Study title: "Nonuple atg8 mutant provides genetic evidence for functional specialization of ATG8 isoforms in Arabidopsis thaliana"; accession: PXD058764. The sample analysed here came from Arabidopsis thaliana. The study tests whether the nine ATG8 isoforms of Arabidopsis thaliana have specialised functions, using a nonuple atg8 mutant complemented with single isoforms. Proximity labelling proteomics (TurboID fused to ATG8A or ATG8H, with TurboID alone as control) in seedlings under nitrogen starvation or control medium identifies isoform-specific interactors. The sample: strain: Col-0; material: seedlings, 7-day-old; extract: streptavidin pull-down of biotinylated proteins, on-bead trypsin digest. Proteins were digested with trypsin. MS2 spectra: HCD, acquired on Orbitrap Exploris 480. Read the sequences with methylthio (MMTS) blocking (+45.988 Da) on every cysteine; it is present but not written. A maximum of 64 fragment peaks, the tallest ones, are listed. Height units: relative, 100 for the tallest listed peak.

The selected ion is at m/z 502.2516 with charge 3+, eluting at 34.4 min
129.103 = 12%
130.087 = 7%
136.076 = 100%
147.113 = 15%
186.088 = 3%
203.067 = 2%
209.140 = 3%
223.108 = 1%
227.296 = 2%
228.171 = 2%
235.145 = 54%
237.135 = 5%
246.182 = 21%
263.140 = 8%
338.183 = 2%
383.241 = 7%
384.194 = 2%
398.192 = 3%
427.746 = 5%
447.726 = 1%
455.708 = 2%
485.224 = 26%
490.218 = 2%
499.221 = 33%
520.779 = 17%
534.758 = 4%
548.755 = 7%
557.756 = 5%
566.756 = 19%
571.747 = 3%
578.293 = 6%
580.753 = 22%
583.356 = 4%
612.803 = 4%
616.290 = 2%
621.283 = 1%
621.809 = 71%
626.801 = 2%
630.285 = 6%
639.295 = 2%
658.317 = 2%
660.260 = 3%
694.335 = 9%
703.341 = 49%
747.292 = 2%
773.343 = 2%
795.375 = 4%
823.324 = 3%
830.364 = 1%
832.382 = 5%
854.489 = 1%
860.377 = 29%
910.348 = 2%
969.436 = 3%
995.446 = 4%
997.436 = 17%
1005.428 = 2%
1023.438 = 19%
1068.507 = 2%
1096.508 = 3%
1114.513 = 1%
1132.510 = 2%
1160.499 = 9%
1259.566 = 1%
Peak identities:
147.113 y1 +K
246.182 y2 +V
383.241 y3 +H
583.356 y5 +SL
854.489 y7 +RD
427.746 y7++
520.779 y9++ +AD
578.293 y10++ +D
621.809 y11++ +S
703.341 y12++ +Y
263.140 b2 +VY
1259.566 b11
630.285 b11++
129.103 y1-H2O
130.087 y1-NH3
228.171 y2-H2O
612.803 y11-H2O++
694.335 y12-H2O++
621.283 b11-H2O++
235.145 a2
203.067 internal-SD
209.140 internal-HV-CO
237.135 internal-HV
338.183 internal-SLH
136.076 Y immonium
What it could be: {"VYSDADRDSLHVK": "99%"}
Molecular formula: C64H101N19O23; Monoisotopic mass: 1503.7318 Da; Explained intensity: 61%; Backbone bonds with an ion: 9 of 12; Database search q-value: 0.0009; Observed mass: 1503.733 Da; Cleavage: one end was not made by the enzyme; Order taken from the database: A5-D6, R7-D8, S9-L10